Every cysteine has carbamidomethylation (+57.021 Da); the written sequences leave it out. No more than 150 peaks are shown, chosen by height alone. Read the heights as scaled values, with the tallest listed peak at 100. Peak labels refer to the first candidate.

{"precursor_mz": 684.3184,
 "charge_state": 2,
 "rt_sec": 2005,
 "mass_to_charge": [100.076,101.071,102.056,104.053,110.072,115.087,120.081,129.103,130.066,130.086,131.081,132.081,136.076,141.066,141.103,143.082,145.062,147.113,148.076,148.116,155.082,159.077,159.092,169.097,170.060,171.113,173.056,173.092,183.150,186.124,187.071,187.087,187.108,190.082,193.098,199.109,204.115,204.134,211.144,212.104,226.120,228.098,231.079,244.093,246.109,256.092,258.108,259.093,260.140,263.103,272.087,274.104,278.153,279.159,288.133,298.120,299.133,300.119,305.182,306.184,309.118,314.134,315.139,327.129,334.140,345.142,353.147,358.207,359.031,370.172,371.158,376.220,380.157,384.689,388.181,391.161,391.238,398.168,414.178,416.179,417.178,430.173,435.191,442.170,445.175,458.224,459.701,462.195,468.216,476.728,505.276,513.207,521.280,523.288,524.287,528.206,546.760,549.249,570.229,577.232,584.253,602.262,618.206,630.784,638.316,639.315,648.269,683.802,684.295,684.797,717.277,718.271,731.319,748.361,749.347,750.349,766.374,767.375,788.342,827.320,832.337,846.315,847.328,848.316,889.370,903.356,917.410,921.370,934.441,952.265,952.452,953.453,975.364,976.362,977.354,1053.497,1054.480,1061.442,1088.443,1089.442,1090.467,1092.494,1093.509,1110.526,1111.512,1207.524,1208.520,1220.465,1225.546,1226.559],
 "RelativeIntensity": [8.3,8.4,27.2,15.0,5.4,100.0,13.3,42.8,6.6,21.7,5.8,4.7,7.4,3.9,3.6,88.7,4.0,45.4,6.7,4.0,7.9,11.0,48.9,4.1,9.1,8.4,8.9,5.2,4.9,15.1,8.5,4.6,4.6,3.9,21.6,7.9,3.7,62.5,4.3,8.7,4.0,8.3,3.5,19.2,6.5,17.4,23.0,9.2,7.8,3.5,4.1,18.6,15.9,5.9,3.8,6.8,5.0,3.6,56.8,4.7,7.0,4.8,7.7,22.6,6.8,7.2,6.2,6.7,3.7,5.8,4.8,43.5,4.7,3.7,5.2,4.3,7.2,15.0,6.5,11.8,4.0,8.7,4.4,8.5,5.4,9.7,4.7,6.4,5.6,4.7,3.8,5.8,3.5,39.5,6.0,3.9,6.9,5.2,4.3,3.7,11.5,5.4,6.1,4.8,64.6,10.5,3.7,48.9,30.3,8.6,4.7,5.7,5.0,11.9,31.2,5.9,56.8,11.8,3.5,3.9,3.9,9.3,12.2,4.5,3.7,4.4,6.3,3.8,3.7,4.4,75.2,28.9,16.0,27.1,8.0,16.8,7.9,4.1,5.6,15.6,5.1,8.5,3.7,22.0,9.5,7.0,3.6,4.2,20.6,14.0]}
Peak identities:
y(1) +K 147.113
y(2) +G 204.134
y(3) +T 305.182
y(4) +A 376.220
y(5) +F 523.288
y(6) +D 638.316
y(7) +Q 766.374
y(8) +W 952.452
y(8)²⁺ 476.728
y(9) +T 1053.497
y(10) +G 1110.526
y(11) +D 1225.546
b(2) +AA 143.082
b(3) +D 258.108
b(5) +GT 416.179
b(6) +W 602.262
y(1)-H2O 129.103
y(1)-NH3 130.086
y(2)-H2O 186.124
y(2)-NH3 187.108
y(4)-H2O 358.207
y(5)-H2O 505.276
y(7)-H2O 748.361
y(7)-NH3 749.347
y(8)-H2O 934.441
y(8)-NH3²⁺ 468.216
y(10)-H2O²⁺ 546.760
b(5)-H2O 398.168
a(2) 115.087
a(5) 388.181
GT-CO internal 131.081
GT-H2O internal 141.066
DG-CO internal 145.062
AT-H2O internal 155.082
GT internal 159.077
DG internal 173.056
AT internal 173.092
AD internal 187.071
QD internal 244.093
DGT-H2O internal 256.092
TW-CO internal 260.140
DF internal 263.103
DGT internal 274.104
TW internal 288.133
DFA internal 334.140
ADGT internal 345.142
QDF internal 391.161
WQD internal 430.173
DFAT internal 435.191
QDFA internal 462.195
imm(Q) 101.071
imm(F) 120.081
imm(W) 159.092
y(1) iso1 148.116
y(3) iso1 306.184
y(5) iso1 524.287
y(6) iso1 639.315
y(7)-NH3 iso1 750.349
y(7) iso1 767.375
y(8) iso1 953.453
y(11) iso1 1226.559
Best candidate: AADGTWQDFATGK (near certain)
Molecular formula: C60H86N16O21
Calculated mass: 1366.6153 Da
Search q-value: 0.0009
Protein match: Transthyretin (TTR, P27731)
Residues: 59-71
Measured neutral mass: 1366.622 Da
Order taken from the database: none

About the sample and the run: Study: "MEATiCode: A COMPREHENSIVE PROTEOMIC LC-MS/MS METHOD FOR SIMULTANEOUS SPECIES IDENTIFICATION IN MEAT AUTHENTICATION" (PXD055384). Sample details: extract: ammonium bicarbonate protein extract, tryptic digest. The protease here was trypsin. Fragment spectra were generated by HCD and measured on Q Exactive.